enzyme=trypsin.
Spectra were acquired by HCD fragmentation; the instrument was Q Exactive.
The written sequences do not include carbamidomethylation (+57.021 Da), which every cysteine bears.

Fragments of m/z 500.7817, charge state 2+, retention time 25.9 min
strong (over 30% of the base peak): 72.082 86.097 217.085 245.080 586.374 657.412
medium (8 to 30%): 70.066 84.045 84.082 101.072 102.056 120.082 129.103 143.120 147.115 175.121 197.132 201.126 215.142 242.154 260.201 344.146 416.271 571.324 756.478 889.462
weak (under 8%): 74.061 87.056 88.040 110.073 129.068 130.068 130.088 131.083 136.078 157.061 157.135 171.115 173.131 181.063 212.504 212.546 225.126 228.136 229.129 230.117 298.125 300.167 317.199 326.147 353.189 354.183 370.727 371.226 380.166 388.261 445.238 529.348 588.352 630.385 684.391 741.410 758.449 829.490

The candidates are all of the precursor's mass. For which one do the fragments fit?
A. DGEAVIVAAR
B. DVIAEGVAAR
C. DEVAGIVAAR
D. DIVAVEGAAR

The peptide is DEVAGIVAAR (C). Matched b and y fragment ions: 3 for A, 2 for B, 8 for C and 2 for D.

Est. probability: 99%
Peak annotations:
86.097: L/I immonium
245.080: b2
657.412: y7
586.374: y6
72.082: V immonium
217.085: a2
756.478: y8
143.120: VA-CO internal
416.271: y4
344.146: b3
175.121: y1
101.072: AG-CO internal
102.056: E immonium
84.045: E-H2O immonium
242.154: AGI internal
171.115: VA internal
317.199: y3
229.129: y2-NH3
129.068: AG internal
529.348: y5
300.167: y3-NH3
228.136: VAG internal
88.040: a1